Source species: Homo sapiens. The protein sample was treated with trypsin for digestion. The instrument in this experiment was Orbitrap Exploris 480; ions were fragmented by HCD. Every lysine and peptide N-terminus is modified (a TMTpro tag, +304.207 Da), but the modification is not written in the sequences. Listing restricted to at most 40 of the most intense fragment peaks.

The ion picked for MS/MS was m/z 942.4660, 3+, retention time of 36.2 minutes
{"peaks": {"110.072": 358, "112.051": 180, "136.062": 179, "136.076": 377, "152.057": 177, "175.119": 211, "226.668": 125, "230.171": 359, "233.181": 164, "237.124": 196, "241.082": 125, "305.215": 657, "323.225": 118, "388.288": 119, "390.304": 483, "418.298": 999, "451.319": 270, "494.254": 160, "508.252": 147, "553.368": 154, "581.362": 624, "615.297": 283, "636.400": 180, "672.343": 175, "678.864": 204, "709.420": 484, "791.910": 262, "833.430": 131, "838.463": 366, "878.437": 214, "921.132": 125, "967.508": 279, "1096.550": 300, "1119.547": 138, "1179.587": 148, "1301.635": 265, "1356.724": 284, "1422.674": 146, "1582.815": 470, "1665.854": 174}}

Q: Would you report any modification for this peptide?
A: Yes. Modification list: oxidation on M7.

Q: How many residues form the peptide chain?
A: 19 residues.

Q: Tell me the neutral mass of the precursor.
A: Applying (m/z − 1.00728) × 3 yields 2824.376 Da.

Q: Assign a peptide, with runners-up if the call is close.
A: IYQEEEM[Oxidation]PESGAGSEFNRK [99%]

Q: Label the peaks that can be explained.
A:
418.298: b1
305.215: whole tag
581.362: b2
709.420: b3
390.304: a1
1582.815: y12
136.076: immonium Y
838.463: b4
1096.550: b6
1356.724: y10
967.508: b5
451.319: y1
791.910: y12^2
678.864: y10^2
1665.854: y13-CH4SO
553.368: a2
1179.587: b7-CH4SO
921.132: prec-CH4SO^3

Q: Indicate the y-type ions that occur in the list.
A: y1, y10 and y12.

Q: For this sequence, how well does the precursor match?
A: By calculation the m/z is 942.4684, which means an error of -2.6 ppm.